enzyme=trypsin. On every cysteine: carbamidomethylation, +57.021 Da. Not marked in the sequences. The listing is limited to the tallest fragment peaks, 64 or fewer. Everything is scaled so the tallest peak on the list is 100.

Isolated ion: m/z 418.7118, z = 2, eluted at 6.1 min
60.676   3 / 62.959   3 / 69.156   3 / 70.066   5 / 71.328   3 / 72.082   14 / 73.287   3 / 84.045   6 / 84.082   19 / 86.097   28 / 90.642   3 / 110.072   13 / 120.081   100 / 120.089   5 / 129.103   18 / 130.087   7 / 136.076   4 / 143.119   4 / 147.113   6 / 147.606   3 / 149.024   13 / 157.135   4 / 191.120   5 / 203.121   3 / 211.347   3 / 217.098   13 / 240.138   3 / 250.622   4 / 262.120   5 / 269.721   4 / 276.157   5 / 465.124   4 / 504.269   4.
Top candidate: FNALDEK
Match probability: 0.75
Not ruled out: FNAIDEK - 0.20
Mass alone cannot separate the I and L versions.
Observed mass: 835.409 Da
Interpreted peaks, assuming the first: 84.045 imm(E-H2O); 84.082 imm(K-NH3); 86.097 imm(L/I); 120.081 imm(F); 129.103 y1-H2O; 130.087 y1-NH3; 147.113 y1; 262.120 b2; 276.157 y2; 504.269 y4